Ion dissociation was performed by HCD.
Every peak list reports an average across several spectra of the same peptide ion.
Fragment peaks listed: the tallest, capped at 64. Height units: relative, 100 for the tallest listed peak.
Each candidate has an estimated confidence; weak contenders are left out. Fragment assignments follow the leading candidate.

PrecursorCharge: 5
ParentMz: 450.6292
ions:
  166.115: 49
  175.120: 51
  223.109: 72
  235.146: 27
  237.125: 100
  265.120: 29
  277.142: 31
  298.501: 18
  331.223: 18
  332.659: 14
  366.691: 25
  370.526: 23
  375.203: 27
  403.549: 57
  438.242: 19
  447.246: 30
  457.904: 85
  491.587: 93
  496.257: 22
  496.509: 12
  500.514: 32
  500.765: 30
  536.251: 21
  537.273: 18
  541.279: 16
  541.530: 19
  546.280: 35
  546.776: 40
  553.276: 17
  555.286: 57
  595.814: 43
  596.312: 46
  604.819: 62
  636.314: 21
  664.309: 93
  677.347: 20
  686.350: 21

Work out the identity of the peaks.
166.115 -> y2²⁺, 175.120 -> y1, 223.109 -> a2, 237.125 -> TY-CO internal, 265.120 -> TY internal, 298.501 -> y7³⁺, 331.223 -> y2, 332.659 -> b5²⁺, 370.526 -> y9³⁺, 403.549 -> y10³⁺, 438.242 -> y7-H2O²⁺, 447.246 -> y7²⁺, 457.904 -> y11³⁺, 491.587 -> y12³⁺, 536.251 -> b4, 537.273 -> b13³⁺, 546.280 -> y9-H2O²⁺, 546.776 -> y9-NH3²⁺, 555.286 -> y9²⁺, 595.814 -> y10-H2O²⁺, 596.312 -> y10-NH3²⁺, 604.819 -> y10²⁺, 636.314 -> a5, 664.309 -> b5, 677.347 -> y11-H2O²⁺, 686.350 -> y11²⁺

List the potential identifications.
SYREQITYVTDRPGHDRR - 99%

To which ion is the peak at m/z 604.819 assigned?
m/z 604.819: y10²⁺, the last 10 residues (VTDRPGHDRR), charge 2+.